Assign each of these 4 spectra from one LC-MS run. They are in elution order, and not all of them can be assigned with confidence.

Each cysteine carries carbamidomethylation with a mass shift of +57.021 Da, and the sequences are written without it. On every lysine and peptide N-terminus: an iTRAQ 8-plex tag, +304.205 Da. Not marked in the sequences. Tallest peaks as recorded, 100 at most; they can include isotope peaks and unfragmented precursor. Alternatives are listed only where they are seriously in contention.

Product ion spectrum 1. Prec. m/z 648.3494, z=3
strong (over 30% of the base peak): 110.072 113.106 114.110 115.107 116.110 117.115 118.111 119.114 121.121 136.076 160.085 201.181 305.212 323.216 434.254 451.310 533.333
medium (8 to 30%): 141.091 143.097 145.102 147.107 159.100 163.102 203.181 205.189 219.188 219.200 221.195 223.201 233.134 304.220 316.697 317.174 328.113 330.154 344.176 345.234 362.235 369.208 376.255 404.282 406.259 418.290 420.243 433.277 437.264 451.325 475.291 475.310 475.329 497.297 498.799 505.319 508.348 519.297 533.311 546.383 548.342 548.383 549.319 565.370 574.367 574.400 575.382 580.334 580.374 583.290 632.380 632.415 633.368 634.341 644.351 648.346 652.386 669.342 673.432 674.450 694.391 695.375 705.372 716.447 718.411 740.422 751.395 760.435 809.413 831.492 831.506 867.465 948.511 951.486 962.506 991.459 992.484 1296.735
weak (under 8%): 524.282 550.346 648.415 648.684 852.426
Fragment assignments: no assignments
Call: no reliable match

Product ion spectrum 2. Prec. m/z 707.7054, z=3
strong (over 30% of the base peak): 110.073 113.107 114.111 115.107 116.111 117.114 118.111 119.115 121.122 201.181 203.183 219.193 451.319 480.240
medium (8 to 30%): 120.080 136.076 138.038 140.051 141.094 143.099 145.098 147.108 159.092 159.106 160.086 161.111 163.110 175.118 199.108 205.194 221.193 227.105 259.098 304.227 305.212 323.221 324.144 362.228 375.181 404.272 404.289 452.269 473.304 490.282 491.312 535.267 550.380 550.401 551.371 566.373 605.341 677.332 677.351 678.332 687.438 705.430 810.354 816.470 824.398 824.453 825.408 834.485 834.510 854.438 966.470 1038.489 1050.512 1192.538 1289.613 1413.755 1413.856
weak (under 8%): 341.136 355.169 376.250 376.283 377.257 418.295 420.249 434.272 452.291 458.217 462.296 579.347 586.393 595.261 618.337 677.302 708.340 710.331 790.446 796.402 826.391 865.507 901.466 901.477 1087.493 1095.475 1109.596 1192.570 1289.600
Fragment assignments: no assignments
Call: no reliable match

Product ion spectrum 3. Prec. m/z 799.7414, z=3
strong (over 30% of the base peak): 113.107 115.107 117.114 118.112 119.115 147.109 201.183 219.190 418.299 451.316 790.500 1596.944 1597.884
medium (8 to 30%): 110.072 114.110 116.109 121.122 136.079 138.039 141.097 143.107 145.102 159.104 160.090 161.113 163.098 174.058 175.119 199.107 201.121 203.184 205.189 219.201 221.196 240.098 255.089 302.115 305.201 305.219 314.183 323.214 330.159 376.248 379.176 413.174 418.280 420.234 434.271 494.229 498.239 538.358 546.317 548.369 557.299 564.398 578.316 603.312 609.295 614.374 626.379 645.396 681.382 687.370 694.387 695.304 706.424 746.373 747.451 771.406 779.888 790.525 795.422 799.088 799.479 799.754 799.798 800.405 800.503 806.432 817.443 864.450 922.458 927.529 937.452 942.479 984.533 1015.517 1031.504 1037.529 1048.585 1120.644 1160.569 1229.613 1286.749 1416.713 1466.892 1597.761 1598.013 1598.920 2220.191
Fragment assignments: no assignments
Call: unidentified

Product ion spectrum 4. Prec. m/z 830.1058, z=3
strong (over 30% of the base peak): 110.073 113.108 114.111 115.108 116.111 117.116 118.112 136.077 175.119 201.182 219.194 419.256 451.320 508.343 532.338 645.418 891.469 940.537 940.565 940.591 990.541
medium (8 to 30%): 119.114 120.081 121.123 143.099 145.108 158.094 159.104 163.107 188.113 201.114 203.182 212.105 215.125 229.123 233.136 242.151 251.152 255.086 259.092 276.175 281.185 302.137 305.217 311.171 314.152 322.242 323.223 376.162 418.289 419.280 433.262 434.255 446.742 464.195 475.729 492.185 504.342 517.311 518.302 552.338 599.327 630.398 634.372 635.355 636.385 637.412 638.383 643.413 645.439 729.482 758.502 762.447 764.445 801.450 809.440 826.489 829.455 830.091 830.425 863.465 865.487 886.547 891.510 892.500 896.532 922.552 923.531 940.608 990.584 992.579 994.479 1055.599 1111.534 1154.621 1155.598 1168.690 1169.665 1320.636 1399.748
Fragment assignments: no assignments
Call: no reliable match

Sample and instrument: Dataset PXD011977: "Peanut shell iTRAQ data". The material is from Arachis hypogaea. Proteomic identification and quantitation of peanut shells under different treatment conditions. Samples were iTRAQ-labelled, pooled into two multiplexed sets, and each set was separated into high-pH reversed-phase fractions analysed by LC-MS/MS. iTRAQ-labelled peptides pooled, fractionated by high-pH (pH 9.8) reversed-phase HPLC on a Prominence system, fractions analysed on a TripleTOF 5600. Recorded for this sample: run type: fraction series; material: shell; extract: high-pH reversed-phase peptide fraction; itraq channels: mixed treatment conditions. Digestion protease: trypsin. The measurements were made on TripleTOF 5600.